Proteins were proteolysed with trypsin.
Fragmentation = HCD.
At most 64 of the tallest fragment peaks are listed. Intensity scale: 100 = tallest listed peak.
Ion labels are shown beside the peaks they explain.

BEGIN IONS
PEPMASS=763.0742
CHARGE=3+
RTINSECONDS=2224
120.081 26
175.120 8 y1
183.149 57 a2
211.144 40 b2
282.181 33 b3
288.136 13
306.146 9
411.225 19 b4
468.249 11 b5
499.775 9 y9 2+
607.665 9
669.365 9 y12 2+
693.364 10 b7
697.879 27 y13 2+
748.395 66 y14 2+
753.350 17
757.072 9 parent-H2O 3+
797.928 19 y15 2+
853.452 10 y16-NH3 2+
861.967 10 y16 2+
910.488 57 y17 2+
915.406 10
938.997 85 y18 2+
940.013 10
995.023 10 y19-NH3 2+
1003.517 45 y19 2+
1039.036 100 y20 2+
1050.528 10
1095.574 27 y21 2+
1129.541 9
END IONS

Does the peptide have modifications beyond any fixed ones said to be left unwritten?
None to report.

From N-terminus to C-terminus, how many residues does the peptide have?
Number of residues: 22.

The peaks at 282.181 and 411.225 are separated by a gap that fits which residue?
Here the gap is 129.044, a match for glutamate (E) with its residue mass of 129.043.

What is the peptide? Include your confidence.
PLAEGPQVTGPIEVPAARAEER
Probability: 0.99